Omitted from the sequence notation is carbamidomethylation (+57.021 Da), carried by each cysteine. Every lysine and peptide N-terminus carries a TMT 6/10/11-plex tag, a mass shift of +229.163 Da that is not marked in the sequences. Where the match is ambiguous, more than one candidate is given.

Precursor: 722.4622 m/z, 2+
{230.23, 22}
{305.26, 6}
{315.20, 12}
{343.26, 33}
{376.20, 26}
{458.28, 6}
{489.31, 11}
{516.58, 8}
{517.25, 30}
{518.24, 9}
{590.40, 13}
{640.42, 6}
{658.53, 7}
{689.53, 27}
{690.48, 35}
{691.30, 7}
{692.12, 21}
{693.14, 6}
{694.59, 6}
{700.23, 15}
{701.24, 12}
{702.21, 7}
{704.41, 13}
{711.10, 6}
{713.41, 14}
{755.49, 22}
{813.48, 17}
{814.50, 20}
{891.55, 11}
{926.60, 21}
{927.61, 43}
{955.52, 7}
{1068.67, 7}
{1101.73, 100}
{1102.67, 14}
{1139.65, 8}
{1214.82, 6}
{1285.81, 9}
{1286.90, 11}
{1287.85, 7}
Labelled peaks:
376.20	y1 +K
489.31	y2 +I
590.40	y3 +T
689.53	y4 +V
891.55	y6 +SD
1101.73	y8 +PL
343.26	b1 +L
640.42	b4 +PLS
755.49	b5 +D
955.52	b7 +VT
1068.67	b8 +I
315.20	a1
927.61	a7
713.41	parent-H2O^2
1102.67	y8+i
Peptide: LPLSDVTIK
How sure: firm
Chemical formula: C61[13C]8H120N12[15N]2O18
Matched intensity: 52%
Backbone bonds with an ion: 7 of 8
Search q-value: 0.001
Observed mass: 1442.910 Da

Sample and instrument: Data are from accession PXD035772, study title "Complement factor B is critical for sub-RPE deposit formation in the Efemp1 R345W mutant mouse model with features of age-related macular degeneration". Sample: Mus musculus. Enzyme used for proteolysis: trypsin. Acquired on Orbitrap Fusion Lumos with CID. MS2 resolution: low (0.5 m/z tolerance).